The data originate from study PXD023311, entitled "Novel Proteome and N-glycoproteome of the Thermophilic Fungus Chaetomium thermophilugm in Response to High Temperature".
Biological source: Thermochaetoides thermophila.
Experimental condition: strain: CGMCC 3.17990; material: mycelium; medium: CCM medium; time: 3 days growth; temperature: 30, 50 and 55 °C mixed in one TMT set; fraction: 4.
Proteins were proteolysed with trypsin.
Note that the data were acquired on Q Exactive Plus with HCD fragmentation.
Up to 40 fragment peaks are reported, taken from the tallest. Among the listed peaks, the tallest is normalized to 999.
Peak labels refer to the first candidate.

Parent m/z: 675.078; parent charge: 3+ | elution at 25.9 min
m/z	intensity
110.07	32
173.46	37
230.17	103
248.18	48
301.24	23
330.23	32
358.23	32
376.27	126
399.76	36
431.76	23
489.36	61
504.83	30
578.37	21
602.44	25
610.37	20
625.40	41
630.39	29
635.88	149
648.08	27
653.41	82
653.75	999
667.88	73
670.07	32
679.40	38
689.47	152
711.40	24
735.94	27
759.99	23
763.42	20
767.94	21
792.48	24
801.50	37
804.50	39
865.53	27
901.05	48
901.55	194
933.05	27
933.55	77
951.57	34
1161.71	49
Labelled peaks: y1 +K[TMT6plex] = 376.27, y2 +I = 489.36, y3 +L = 602.44, y4 +S = 689.47, y5 +D = 804.50, y6 +F = 951.57, y8 +PL = 1161.71, y9++ +K[TMT6plex] = 759.99, b1 +[TMT6plex]-Q = 358.23, b3++ +M[Oxidation]K[TMT6plex] = 431.76, b6++ +PLF = 610.37, b7++ +D = 667.88, b8++ +S = 711.40, b9++ +L = 767.94, y6-H2O = 933.55, a1 = 330.23, prec-CH4SO+++ = 653.75, tag ion = 230.17
Possible sequences:
  [TMT6plex]-QM[Oxidation]K[TMT6plex]PLFDSLIK[TMT6plex] - 0.99
Intensity explained: 65%
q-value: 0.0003
Protein match: beta-glucosidase (CTHT_0070390, G0SHK8)
Residues: 464-474
Protein's organism: Chaetomium thermophilum